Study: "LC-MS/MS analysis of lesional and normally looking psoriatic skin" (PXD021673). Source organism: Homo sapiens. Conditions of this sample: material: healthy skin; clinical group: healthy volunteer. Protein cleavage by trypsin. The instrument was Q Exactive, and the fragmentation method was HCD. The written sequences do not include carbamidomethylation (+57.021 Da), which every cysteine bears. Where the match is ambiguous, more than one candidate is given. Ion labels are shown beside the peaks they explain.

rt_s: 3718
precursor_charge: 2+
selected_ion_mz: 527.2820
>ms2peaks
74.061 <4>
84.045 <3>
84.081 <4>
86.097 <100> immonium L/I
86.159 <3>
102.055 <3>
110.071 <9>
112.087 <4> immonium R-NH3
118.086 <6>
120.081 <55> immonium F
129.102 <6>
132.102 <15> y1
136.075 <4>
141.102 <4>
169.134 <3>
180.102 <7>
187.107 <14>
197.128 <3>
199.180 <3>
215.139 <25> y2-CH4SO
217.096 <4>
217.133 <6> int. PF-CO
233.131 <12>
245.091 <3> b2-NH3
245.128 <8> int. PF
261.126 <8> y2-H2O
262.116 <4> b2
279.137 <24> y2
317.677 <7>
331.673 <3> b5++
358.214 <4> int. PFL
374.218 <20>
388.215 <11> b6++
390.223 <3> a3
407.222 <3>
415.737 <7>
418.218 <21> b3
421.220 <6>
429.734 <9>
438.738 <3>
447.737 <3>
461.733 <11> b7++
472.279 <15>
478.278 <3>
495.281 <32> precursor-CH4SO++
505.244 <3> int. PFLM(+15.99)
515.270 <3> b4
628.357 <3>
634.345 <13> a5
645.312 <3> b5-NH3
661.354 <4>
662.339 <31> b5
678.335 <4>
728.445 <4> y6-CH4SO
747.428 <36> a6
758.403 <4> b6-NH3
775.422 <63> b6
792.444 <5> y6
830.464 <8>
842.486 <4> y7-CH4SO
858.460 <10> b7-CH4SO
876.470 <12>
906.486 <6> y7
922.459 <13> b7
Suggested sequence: FNRPFLM(+15.99)I
Posterior probability: 0.99
Molecular formula: C50H76N12O11S
Calculated mass: 1052.5477 Da
Error: +1.6 ppm
From protein: Alpha-1-antichymotrypsin (SERPINA3, P01011)
Organism: Homo sapiens
Residues the ladder does not order: none